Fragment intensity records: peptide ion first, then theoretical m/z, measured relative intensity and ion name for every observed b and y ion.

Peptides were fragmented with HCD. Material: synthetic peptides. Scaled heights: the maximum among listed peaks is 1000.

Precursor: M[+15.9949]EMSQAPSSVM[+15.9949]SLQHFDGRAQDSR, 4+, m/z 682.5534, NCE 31
175.119   160 (y1)
262.151   771 (y2)
277.085   498 (b2)
395.202   316 (y7^2)
408.126   338 (b3)
495.158   59 (b4)
526.249   86 (y9^2)
555.258   100 (y14^3)
594.779   104 (y10^2)
617.292   56 (y16^3)
646.302   149 (y17^3)
658.808   127 (y11^2)
678.653   1000 (y18^3)
694.253   137 (b6)
702.332   414 (y19^3)
715.350   97 (y12^2)
758.866   317 (y13^2)
832.384   341 (y14^2)
881.918   76 (y15^2)
925.434   174 (y16^2)
968.950   193 (y17^2)
1017.477   482 (y18^2)
1052.995   108 (y19^2)

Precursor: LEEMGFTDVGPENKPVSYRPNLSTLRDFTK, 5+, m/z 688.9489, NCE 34
147.113   64 (y1)
243.134   1000 (b2)
248.160   17 (y2)
323.178   5 (y8^3)
372.177   383 (b3)
395.229   51 (y3)
484.264   7 (y8^2)
503.217   29 (b4)
560.238   19 (b5)
632.011   103 (y16^3)
646.354   18 (y11^2)
666.357   7 (y5)
674.709   21 (y17^3)
707.307   7 (b6)
712.724   25 (y18^3)
724.404   17 (y12^2)
755.738   12 (y19^3)
779.441   10 (y6)
788.089   203 (y20^3)
805.936   15 (y13^2)
807.096   486 (y21^3)
840.119   179 (y22^3)
849.452   80 (y14^2)
878.461   139 (y23^3)
880.489   13 (y7)
898.986   52 (y15^2)
912.143   210 (y24^3)
923.382   12 (b8)
947.513   758 (y16^2)
961.166   30 (y25^3)
967.521   15 (y8)
980.173   108 (y26^3)
1011.560   70 (y17^2)
1023.854   13 (y27^3)
1068.582   81 (y18^2)
1133.103   31 (y19^2)
1181.629   83 (y20^2)
1210.140   131 (y21^2)
1259.674   21 (y22^2)
1291.700   23 (y11)
1317.188   14 (y23^2)

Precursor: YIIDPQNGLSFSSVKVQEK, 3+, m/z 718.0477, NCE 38
147.113   350 (y1)
276.155   202 (y2)
277.155   1000 (b2)
404.214   164 (y3)
503.282   483 (y4)
631.377   478 (y5)
711.883   46 (y13^2)
730.446   70 (y6)
817.478   149 (y7)
824.439   327 (y15^2)
825.430   65 (b15^2)
904.510   366 (y8)
1051.578   184 (y9)
1138.610   416 (y10)
1308.716   153 (y12)
1422.759   78 (y13)

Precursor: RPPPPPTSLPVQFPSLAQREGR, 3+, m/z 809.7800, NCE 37
175.119   604 (y1)
181.095   124 (y3^2)
232.140   455 (y2)
254.161   579 (b2)
273.163   144 (b5^2)
507.278   410 (y9^2)
545.319   148 (b5)
580.812   221 (y10^2)
742.902   387 (y13^2)
830.452   667 (b8)
893.484   167 (y16^2)
943.536   1000 (b9)
990.537   299 (y18^2)
1013.549   490 (y9)
1039.063   416 (y19^2)
1087.589   265 (y20^2)
1136.116   199 (y21^2)
1139.657   204 (b11)

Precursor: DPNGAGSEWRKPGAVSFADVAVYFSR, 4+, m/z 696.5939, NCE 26
175.119   119 (y1)
213.087   66 (b2)
262.151   74 (y2)
286.645   64 (y4^2)
336.179   78 (y5^2)
384.151   30 (b4)
409.219   384 (y3)
455.188   64 (b5)
512.210   22 (b6)
572.283   1000 (y4)
609.964   91 (b18^3)
648.306   524 (b19^3)
648.310   524 (b12^2)
671.351   877 (y5)
681.329   118 (b20^3)
705.008   53 (b21^3)
728.285   19 (b8)
742.388   753 (y6)
744.878   52 (y14^2)
761.873   36 (b15^2)
777.062   20 (y21^3)
792.385   26 (b23^3)
793.404   23 (y15^2)
805.390   24 (b16^2)
819.749   81 (y23^3)
841.457   76 (y7)
857.763   74 (y24^3)
870.419   26 (b25^3)
878.924   23 (b17^2)
914.442   221 (b18^2)
956.484   131 (y8)
971.956   929 (b19^2)
1021.490   239 (b20^2)
1027.521   57 (y9)
1028.542   36 (y18^2)
1057.009   331 (b21^2)
1106.543   89 (b22^2)